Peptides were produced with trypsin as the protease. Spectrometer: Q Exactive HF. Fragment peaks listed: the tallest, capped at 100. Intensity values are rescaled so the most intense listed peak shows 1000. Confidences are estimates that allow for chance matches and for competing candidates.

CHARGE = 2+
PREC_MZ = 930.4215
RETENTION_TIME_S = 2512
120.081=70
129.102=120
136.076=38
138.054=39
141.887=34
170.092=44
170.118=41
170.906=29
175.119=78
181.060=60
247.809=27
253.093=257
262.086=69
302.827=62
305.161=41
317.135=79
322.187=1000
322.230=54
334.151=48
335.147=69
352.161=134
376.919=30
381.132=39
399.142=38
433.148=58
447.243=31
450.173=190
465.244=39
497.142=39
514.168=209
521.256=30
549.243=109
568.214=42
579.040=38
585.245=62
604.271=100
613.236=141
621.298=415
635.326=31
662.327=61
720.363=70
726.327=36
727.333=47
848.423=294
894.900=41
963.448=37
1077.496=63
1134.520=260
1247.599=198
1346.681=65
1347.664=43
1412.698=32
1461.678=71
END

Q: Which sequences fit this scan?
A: NM[Oxidation]HDVIGNDGAVPSDFR
ID confidence: almost certain, 99%

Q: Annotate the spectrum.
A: 120.08 -> F immonium | 175.12 -> y1+ | 253.09 -> int. HD | 262.09 -> b2+ | 305.16 -> y2-NH3+ | 322.19 -> y2+ | 335.15 -> b3-CH4SO+ | 352.16 -> int. HDV | 381.13 -> b3-H2O+ | 399.14 -> b3+ | 450.17 -> b4-CH4SO+ | 465.24 -> int. HDVI | 497.14 -> b4-NH3+ | 514.17 -> b4+ | 549.24 -> b5-CH4SO+ | 585.25 -> a5+ | 604.27 -> y5-NH3+ | 613.24 -> b5+ | 621.30 -> y5+ | 662.33 -> b6-CH4SO+ | 720.36 -> y6+ | 726.33 -> b6+ | 848.42 -> y8+ | 963.45 -> y9+ | 1077.50 -> y10+ | 1134.52 -> y11+ | 1247.60 -> y12+ | 1346.68 -> y13+ | 1461.68 -> y14+

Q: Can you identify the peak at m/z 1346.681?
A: The peak at m/z 1346.681 is y13+: the last 13 residues (VIGNDGAVPSDFR), charge 1+.

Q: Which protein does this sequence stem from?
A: FAD/NAD(P)-binding domain-containing protein (Aud_006460, A0A8E0QT75, Aspergillus udagawae), residues 67 to 83 (shared; other genes: 4).